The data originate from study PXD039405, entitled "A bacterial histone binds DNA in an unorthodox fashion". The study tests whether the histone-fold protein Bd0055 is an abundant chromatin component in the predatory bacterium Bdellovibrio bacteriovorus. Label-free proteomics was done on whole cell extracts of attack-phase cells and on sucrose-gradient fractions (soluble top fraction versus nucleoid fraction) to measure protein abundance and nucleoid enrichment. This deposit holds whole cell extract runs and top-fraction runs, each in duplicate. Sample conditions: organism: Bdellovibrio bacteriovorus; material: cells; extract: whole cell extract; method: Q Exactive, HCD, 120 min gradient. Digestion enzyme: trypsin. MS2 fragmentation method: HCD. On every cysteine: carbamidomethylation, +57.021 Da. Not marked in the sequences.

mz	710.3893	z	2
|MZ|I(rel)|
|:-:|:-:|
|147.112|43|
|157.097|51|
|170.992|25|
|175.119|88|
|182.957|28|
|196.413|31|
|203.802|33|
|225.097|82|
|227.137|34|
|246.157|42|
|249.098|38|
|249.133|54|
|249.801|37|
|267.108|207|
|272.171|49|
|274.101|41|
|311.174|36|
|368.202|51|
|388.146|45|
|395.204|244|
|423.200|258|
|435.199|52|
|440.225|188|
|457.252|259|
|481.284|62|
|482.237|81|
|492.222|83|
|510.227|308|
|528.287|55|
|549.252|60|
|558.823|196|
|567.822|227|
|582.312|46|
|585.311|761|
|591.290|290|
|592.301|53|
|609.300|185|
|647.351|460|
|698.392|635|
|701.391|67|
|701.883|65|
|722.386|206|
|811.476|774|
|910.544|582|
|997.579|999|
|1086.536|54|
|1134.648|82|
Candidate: GVEHSVILGAPGQR, secure, 99%
Calculated mass: 1418.7630 Da
Error: +0.7 ppm
Bond coverage: 10 of 13
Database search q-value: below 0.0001
From protein: PhoD-like phosphatase metallophosphatase domain-containing protein (B9G79_07295, A0A1Z3N7J7)
Fragment ions:
| m/z | ion |
|---|---|
| 175.119 | y1 |
| 457.252 | y4 |
| 528.287 | y5 |
| 585.311 | y6 |
| 698.392 | y7 |
| 811.476 | y8 |
| 910.544 | y9 |
| 997.579 | y10 |
| 1134.648 | y11 |
| 567.822 | y11²⁺ |
| 157.097 | b2 |
| 423.200 | b4 |
| 510.227 | b5 |
| 609.300 | b6 |
| 722.386 | b7 |
| 440.225 | y4-NH3 |
| 558.823 | y11-H2O²⁺ |
| 492.222 | b5-H2O |
| 591.290 | b6-H2O |
| 395.204 | a4 |
| 482.237 | a5 |
| 701.391 | precursor-H2O²⁺ |
| 701.883 | precursor-NH3²⁺ |
| 225.097 | int HS |
| 249.098 | int EH-H2O |
| 267.108 | int EH |